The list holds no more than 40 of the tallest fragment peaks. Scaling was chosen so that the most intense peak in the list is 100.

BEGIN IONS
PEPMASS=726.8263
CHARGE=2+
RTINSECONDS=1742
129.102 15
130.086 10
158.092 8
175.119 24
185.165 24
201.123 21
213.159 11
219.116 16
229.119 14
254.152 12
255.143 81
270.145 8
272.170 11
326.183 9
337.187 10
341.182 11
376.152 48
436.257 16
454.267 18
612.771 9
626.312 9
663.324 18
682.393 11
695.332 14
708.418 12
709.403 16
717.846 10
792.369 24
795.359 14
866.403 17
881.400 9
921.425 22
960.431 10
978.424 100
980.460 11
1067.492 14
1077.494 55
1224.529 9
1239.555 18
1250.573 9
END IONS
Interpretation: DLM[+15.9949]VGEEC[+57.0215]SQLR [near certain, 99%]
Modifications: oxidation on M3 and carbamidomethylation on C8 | Chemical formula: C57H97N17O23S2 | Monoisotopic mass: 1451.6385 Da | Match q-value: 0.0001 | Protein: Actin-related protein 2 (arx-2, P53489) | Position in protein: 54-65
Annotated peaks: y8+ (978.424) | y9+ (1077.494) | b3+ (376.152) | y1+ (175.119) | y6+ (792.369) | y7+ (921.425) | a2+ (201.123) | y5+ (663.324) | b2+ (229.119) | y8-H2O+ (960.431) | y10++ (612.771) | y10+ (1224.529) | y1-NH3+ (158.092)

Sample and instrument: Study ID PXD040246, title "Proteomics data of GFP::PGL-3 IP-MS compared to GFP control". The biological material was derived from Caenorhabditis elegans. Conditions of this sample: material: embryos; treatment: heat stress (26 °C); extract: GFP-Trap immunoprecipitation. Digestion of the proteins employed trypsin. MS2 spectra: HCD, acquired on Orbitrap Exploris 480.